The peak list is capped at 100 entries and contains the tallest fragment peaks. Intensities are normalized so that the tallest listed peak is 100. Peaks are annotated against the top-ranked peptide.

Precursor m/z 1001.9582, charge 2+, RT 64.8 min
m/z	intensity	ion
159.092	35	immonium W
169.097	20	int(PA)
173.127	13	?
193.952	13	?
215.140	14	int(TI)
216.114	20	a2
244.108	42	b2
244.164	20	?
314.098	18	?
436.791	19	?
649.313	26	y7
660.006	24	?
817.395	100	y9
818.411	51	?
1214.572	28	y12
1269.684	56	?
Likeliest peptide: GWDDTITPWNPAGTAGTDK
Posterior probability: 0.60
Observed mass: 2001.902 Da

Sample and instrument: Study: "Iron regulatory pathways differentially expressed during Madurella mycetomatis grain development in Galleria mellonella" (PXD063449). In terms of species, the sample is from Madurella mycetomatis. Recorded for this sample: strain: MM55; material: mycelia; treatment: iron limitation; time: 7 days; medium: iron-deplete yeast nitrogen base with glucose and glutamine, pH 6.5; extract: SDS lysate, FASP tryptic digest. The digest was prepared with trypsin. Fragmentation: HCD; instrument: Q Exactive.